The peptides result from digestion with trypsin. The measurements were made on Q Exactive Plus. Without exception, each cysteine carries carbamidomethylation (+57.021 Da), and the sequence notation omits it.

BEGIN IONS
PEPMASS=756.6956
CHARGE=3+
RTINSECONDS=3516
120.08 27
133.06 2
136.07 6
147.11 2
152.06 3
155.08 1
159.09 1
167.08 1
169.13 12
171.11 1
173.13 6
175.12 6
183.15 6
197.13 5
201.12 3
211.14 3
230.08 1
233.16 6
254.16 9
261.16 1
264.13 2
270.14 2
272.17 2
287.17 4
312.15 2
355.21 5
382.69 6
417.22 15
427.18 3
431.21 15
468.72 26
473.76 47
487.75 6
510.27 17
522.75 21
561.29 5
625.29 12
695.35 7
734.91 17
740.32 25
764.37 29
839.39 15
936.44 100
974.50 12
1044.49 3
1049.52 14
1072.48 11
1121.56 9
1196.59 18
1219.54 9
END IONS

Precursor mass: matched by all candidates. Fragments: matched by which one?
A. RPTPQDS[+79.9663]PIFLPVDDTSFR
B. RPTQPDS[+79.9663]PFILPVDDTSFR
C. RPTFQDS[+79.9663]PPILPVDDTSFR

A, namely RPTPQDS[+79.9663]PIFLPVDDTSFR. Matched b and y ion counts: 14 for A, 12 for B and 11 for C.

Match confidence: 0.99
Assignments:
imm. F	120.08
PV-CO internal	169.13
y1	175.12
PI-CO internal	183.15
PV internal	197.13
PI internal	211.14
IF-CO internal	233.16
b2	254.16
IF internal	261.16
PVD internal	312.15
b3	355.21
b7-H3PO4(2+)	382.69
PVDD internal	427.18
b8-H3PO4(2+)	431.21
y8(2+)	468.72
b9-H3PO4(2+)	487.75
y4	510.27
b10-H3PO4(2+)	561.29
y5	625.29
b6	695.35
y6	740.32
b7-H3PO4	764.37
y7	839.39
y8	936.44
b9-H3PO4	974.50
y9	1049.52
b9	1072.48
b10-H3PO4	1121.56
y10	1196.59
b10	1219.54